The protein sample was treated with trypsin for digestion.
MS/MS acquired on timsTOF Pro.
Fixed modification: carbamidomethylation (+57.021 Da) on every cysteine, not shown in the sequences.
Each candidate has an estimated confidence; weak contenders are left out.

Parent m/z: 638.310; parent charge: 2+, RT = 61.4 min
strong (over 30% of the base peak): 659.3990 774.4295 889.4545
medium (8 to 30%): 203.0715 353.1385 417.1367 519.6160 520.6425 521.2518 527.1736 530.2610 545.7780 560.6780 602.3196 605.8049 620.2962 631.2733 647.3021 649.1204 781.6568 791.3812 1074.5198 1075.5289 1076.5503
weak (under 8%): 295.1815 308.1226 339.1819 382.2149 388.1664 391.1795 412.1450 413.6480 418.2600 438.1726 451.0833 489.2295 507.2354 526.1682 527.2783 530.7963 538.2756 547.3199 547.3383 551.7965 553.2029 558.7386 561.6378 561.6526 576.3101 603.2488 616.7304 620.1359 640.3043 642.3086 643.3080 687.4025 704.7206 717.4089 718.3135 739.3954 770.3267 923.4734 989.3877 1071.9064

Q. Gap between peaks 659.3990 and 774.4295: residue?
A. Subtraction gives 115.0305, which matches the residue mass of aspartate (D) (115.0269).

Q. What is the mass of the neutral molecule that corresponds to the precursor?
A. Subtract 1.00728 from the m/z and multiply the result by 2: 1274.605 Da.

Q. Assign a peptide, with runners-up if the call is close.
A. {"EAWDDLQGLTK": 0.99}

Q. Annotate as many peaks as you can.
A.
y4 418.2600
y6 659.3990
y7 774.4295
y8 889.4545
y9 1075.5289
y9^2 538.2756
int(WDD) 417.1367